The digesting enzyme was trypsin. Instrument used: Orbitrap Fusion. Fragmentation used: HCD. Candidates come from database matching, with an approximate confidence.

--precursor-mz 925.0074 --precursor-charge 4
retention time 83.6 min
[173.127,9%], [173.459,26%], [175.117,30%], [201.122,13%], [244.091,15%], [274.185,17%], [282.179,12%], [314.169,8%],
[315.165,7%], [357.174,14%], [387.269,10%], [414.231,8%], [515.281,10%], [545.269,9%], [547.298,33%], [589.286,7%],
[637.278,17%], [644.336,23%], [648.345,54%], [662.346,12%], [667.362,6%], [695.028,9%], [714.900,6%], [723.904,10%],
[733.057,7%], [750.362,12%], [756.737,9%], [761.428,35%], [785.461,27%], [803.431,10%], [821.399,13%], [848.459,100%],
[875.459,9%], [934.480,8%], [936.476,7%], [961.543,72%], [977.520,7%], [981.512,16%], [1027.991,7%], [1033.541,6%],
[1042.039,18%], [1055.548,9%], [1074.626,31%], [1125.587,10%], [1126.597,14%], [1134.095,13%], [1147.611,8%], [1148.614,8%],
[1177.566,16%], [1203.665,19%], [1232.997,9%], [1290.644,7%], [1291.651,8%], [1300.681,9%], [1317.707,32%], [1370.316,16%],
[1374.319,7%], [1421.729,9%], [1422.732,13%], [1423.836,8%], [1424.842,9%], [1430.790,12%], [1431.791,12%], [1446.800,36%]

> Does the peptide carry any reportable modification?
Yes, the peptide carries carbamidomethylation on C30.

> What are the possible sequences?
VTVNTFPPQVHLLPPPSEELALNELLSLTC(cam)LVR
Confidence in the match: 99%
Alternatives: none

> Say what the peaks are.
175.117 y1 +R | 274.185 y2 +V | 387.269 y3 +L | 547.298 y4 +C(cam) | 648.345 y5 +T | 761.428 y6 +L | 848.459 y7 +S | 961.543 y8 +L | 1074.626 y9 +L | 1203.665 y10 +E | 1317.707 y11 +N | 1430.790 y12 +L | 201.122 b2 +VT | 414.231 b4 +VN | 515.281 b5 +T | 662.346 b6 +F | 667.362 b12++ | 1446.800 b13 +L | 723.904 b13++ | 977.520 b18++ | 1042.039 b19++ +E | 1134.095 b21++ +LA | 1300.681 y11-NH3 | 282.179 b3-H2O | 644.336 b6-H2O | 714.900 b13-H2O++ | 1125.587 b21-NH3++ | 173.127 a2 | 1232.997 p+++ | 244.091 int. NE | 314.169 int. ELA | 315.165 int. TVN | 357.174 int. LNE | 637.278 int. PPPSEE | 1431.791 y12 13C